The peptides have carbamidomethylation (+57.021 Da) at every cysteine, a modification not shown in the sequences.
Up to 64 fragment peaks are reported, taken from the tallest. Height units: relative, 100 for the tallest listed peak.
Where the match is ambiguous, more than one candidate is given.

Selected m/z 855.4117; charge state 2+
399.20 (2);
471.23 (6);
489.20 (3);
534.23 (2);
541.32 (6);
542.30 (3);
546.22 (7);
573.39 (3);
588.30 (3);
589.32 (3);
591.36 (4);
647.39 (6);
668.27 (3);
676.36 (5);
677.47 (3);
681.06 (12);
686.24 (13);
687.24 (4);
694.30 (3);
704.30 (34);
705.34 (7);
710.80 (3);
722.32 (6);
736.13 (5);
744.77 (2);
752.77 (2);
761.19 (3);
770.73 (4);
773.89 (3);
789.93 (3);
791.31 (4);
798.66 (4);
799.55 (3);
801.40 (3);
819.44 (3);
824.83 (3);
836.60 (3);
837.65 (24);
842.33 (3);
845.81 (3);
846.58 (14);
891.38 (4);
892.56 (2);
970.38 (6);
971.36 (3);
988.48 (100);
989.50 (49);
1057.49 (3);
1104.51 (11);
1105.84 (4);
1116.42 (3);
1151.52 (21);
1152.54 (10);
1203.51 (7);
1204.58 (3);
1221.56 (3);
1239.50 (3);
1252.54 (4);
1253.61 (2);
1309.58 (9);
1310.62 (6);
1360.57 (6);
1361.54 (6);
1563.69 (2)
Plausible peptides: {"IGTEGTYPPFTFHDK": "firm"}
Modified residues: none
Elemental formula: C80H112N18O24
Calculated monoisotopic mass: 1708.8097 Da
Share of listed intensity explained: 62%
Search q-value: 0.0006
Source protein: Cystine transport system substrate-binding protein (HNR31_001543, A0A7V9Z645)
Position in protein: 51-65
Neutral mass: 1708.809 Da
Order taken from the database: I1-E4, P9-F10, H13-D14
Interpreted peaks:
399.20	y_3 +HDK
546.22	y_4 +F
647.39	y_5 +T
891.38	y_7 +PF
988.48	y_8 +P
1151.52	y_9 +Y
1252.54	y_10 +T
1309.58	y_11 +G
722.32	b_7
819.44	b_8 +P
1563.69	b_14
970.38	y_8-H2O
541.32	b_6-H2O
704.30	b_7-H2O
801.40	b_8-H2O
694.30	a_7
846.58	parent-H2O(2+)
705.34	b_7-H2O 13C
892.56	y_7 13C
989.50	y_8 13C
1152.54	y_9 13C
1253.61	y_10 13C
1310.62	y_11 13C

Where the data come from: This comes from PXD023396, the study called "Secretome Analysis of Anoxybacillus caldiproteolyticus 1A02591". Organism: Thermaerobacillus caldiproteolyticus. Conditions of this sample: strain: 1A02591; material: culture supernatant (secretome); medium: casein medium (0.3% casein, 0.2% yeast extract, artificial seawater, pH 7.5); time: 12 h growth at 55°C; extract: TCA/acetone precipitated proteins, trypsin digest; genome: JAEILW000000000. Proteolytic enzyme: trypsin. The instrument was LTQ Orbitrap Elite, and the fragmentation method was CID. Fragments were measured at unit resolution, so match them within 0.5 m/z.